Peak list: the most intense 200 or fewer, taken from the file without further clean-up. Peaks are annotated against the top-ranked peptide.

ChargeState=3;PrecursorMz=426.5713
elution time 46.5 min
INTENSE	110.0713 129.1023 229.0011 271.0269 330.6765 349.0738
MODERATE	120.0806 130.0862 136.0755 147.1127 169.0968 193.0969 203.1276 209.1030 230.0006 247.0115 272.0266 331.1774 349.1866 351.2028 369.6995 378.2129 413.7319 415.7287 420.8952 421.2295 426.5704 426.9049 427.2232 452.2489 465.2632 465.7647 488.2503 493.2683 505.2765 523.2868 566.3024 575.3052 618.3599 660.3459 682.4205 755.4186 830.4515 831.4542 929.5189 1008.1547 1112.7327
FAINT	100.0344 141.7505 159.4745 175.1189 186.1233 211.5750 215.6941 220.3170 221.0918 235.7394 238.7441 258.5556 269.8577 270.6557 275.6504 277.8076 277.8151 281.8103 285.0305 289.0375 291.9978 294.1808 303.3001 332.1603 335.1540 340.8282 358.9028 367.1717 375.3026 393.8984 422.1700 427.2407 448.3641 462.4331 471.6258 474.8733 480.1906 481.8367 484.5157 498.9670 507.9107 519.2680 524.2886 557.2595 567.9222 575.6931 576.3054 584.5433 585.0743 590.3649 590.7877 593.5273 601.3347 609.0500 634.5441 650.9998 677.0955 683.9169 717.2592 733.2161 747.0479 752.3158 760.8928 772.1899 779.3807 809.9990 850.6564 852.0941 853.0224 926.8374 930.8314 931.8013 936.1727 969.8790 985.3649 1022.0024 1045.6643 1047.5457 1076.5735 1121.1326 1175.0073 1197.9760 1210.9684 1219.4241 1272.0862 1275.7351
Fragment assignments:
129.10,y1-H2O
110.07,H immonium
330.68,y6^2
420.90,precursor-NH3^3
193.10,int. GY-CO
426.57,precursor^3
130.09,y1-NH3
147.11,y1
421.23,precursor-NH3^3+i
830.45,y8
136.08,Y immonium
120.08,F immonium
575.31,y11^2
618.36,b6
523.29,y5
831.45,y8+i
465.26,y9^2
426.90,precursor^3+i
452.25,y4
505.28,b5
660.35,y6
413.73,b8^2
369.70,b7-NH3^2
415.73,y8^2
488.25,b5-NH3
566.30,b11^2
209.10,int. HA
929.52,y9
465.76,y9^2+i
331.18,y6^2+i
169.10,b2-NH3
351.20,y3
755.42,b7
378.21,b7^2
349.19,b3
427.24,precursor^3+2i
590.36,a6
332.16,b3-NH3
601.33,b6-NH3
367.17,int. HATG
294.18,y2
186.12,b2
524.29,y5+i
221.09,int. GY
Possible peptides:
* KGYVGIHATGFK | 0.99
Molecular formula: C60H92N16O15; Explained intensity: 50%; Cleavages seen: 11 of 11; From protein: RNA helicase (CHLRE_17g719000v5, A8JIJ1); Species: Chlamydomonas reinhardtii; Measured neutral mass: 1276.692 Da; Order not fixed by the main ion series: none

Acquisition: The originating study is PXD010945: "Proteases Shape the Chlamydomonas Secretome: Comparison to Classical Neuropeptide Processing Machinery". Sample origin: Chlamydomonas reinhardtii. Sample conditions: material: soluble secretome of mating gametes; extract: SDS-PAGE gel slice, tryptic digest. Proteolytic enzyme: trypsin. The instrument used was Orbitrap Fusion.